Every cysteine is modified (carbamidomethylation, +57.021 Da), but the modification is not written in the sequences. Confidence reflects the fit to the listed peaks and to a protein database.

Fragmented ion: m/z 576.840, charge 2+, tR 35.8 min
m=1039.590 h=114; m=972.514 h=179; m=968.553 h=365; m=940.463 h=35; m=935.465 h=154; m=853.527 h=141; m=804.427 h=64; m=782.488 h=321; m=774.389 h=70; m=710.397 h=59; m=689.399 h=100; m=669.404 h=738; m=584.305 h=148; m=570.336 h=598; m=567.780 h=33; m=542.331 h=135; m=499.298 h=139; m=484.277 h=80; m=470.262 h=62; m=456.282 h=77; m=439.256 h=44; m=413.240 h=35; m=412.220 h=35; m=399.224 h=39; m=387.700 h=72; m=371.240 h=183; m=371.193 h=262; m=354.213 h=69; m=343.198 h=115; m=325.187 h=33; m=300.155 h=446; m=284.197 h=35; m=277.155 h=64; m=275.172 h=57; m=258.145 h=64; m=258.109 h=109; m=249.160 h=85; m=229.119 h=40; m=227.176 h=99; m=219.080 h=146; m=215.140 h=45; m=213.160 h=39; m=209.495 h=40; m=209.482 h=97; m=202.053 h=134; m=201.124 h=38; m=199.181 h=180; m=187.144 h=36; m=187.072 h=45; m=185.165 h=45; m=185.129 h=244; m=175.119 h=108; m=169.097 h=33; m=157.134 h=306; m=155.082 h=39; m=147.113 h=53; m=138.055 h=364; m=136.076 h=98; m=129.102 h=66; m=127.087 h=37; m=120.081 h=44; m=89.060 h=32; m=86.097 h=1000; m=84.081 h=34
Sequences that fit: {"LADALVAQPVR": "99%"}
Elemental formula: C51H89N15O15 | Intensity explained: 65% | Backbone bonds with an ion: 9 of 10 | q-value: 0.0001 | Source protein: Ycf23 protein (ycf23, P73066) | Position in protein: 236-246 | Taxon: Synechocystis sp. | Observed mass: 1151.665 Da | Order not shown by the fragments: P9-V10
Annotated peaks:
m/z 175.119: y1
m/z 371.240: y3
m/z 499.298: y4
m/z 570.336: y5
m/z 669.404: y6
m/z 782.488: y7
m/z 853.527: y8
m/z 968.553: y9
m/z 1039.590: y10
m/z 185.129: b2
m/z 300.155: b3
m/z 371.193: b4
m/z 484.277: b5
m/z 354.213: y3-NH3
m/z 277.155: y5-NH3++
m/z 157.134: a2
m/z 343.198: a4
m/z 456.282: a5
m/z 185.165: internal LV-CO
m/z 187.072: internal AD
m/z 213.160: internal LV
m/z 258.109: internal ADA
m/z 284.197: internal ALV
m/z 325.187: internal QPV
m/z 399.224: internal DALV
m/z 86.097: Imm-L/I

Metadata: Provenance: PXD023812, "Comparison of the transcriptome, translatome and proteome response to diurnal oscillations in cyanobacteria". In terms of species, the sample is from Synechocystis sp. PCC 6803 substr. GT-I. Sample details: strain: PCC 6803 substrain GT-I; material: cells; medium: BG-11; setting: turbidostat photobioreactor, artificial day-night light regime, 7% CO2. The sample was digested using trypsin. Spectra were acquired by HCD fragmentation; the instrument was Q Exactive HF.